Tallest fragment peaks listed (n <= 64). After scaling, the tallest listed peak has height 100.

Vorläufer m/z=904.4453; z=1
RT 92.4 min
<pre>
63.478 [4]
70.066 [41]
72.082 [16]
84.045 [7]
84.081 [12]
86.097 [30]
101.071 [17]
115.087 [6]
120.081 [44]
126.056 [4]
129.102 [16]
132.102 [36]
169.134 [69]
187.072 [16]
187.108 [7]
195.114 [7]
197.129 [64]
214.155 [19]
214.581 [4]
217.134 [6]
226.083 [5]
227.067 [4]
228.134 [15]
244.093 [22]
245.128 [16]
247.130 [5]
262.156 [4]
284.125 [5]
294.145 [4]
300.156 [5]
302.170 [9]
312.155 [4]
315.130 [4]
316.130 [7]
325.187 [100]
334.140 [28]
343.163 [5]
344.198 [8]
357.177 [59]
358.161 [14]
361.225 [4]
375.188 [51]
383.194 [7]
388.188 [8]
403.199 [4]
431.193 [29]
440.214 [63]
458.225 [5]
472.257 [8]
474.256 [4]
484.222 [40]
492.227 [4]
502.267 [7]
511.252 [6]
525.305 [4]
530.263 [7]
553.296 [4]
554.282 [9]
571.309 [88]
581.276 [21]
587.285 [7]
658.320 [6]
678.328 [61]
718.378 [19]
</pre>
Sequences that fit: {"GEFPVQDL": "firm"}
PTMs: none
Molecular formula: C41H61N9O14
Mass error: +4.7 ppm
Share of listed intensity explained: 58%
Organism: Homo sapiens
Measured neutral mass: 903.438 Da
Fragment assignments:
m/z 70.066: immonium P
m/z 72.082: immonium V
m/z 84.045: immonium E-H2O
m/z 86.097: immonium L/I
m/z 101.071: immonium Q
m/z 120.081: immonium F
m/z 132.102: y1
m/z 187.072: b2
m/z 247.130: y2
m/z 325.187: internal PVQ
m/z 334.140: b3
m/z 343.163: internal VQD
m/z 344.198: internal FPV
m/z 357.177: y3-H2O
m/z 375.188: y3
m/z 403.199: a4
m/z 431.193: b4
m/z 440.214: internal PVQD
m/z 472.257: internal FPVQ
m/z 474.256: y4
m/z 502.267: a5
m/z 530.263: b5
m/z 553.296: y5-H2O
m/z 554.282: y5-NH3
m/z 571.309: y5
m/z 658.320: b6
m/z 718.378: y6

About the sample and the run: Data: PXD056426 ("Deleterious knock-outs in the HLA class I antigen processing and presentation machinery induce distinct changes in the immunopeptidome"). Sample organism: Homo sapiens. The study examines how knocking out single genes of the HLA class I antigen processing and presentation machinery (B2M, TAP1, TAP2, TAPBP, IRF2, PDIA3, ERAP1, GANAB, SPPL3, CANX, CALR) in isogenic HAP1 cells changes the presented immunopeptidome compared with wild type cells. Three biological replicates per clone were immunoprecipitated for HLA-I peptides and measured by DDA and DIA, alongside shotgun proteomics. Sample details: strain: HAP1; material: cultured cells; extract: HLA class I immunopeptides (W6/32 immunoprecipitation). Keep in mind that nobody digested this sample with a protease before measuring it. Instrument used: Q Exactive HF. Fragmentation used: HCD.